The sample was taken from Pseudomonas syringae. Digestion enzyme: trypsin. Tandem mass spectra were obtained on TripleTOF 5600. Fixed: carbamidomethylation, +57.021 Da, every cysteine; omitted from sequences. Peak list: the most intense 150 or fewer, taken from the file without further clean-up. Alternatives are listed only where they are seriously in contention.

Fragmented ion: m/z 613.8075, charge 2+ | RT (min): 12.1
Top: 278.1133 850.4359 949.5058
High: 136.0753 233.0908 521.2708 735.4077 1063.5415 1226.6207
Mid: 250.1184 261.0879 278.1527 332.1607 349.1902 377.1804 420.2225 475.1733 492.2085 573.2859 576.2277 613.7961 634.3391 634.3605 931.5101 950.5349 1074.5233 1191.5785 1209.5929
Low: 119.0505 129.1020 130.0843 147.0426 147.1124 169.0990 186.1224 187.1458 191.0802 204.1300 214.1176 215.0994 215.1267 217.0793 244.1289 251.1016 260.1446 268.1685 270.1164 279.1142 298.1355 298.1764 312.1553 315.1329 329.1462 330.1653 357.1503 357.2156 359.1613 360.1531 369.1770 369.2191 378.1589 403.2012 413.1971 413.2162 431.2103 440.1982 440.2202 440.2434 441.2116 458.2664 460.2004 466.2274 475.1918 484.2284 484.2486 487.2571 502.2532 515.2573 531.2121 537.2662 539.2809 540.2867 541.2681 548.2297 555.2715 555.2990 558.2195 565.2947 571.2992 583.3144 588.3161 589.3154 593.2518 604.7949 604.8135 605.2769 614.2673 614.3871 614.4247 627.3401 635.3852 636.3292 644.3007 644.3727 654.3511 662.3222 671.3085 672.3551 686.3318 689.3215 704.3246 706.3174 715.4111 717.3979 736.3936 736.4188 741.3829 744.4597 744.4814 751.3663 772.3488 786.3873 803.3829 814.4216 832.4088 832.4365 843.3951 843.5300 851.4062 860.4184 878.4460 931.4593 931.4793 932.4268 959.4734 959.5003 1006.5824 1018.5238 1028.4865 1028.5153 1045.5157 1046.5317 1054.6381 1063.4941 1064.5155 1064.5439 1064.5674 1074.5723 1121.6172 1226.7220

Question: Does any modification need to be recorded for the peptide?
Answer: Modifications to report: none.

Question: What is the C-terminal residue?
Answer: That is lysine (K).

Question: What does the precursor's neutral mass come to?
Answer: 1225.600 Da. Working: subtract the proton mass 1.00728 from the m/z, then multiply by 2.

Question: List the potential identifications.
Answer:
1) YNVDTLTAAMK - 0.99

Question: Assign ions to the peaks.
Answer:
m/z 147.11: y1 +K
m/z 278.15: y2 +M
m/z 349.19: y3 +A
m/z 420.22: y4 +A
m/z 521.27: y5 +T
m/z 634.36: y6 +L
m/z 735.41: y7 +T
m/z 850.44: y8 +D
m/z 949.51: y9 +V
m/z 1063.54: y10 +N
m/z 278.11: b2 +YN
m/z 377.18: b3 +V
m/z 492.21: b4 +D
m/z 593.25: b5 +T
m/z 129.10: y1-H2O
m/z 130.08: y1-NH3
m/z 260.14: y2-H2O
m/z 332.16: y3-NH3
m/z 403.20: y4-NH3
m/z 717.40: y7-H2O
m/z 832.44: y8-H2O
m/z 931.48: y9-H2O
m/z 1045.52: y10-H2O
m/z 1046.53: y10-NH3
m/z 261.09: b2-NH3
m/z 360.15: b3-NH3
m/z 475.17: b4-NH3
m/z 576.23: b5-NH3
m/z 689.32: b6-NH3
m/z 860.42: b8-H2O
m/z 931.46: b9-H2O
m/z 932.43: b9-NH3
m/z 1063.49: b10-NH3
m/z 250.12: a2
m/z 604.79: p-H2O++
m/z 186.12: NV-CO internal
m/z 214.12: NV internal
m/z 244.13: TAA internal
m/z 312.16: DTL-H2O internal
m/z 329.15: NVD internal
m/z 330.17: DTL internal
m/z 357.22: LTAA internal
m/z 431.21: DTLT internal
m/z 136.08: immonium Y
m/z 279.11: b2 M+1
m/z 1064.54: y10 M+1

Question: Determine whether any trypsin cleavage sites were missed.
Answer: No missed sites.

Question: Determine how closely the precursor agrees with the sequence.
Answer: The theoretical m/z is 613.8079, which gives an error of -0.7 ppm.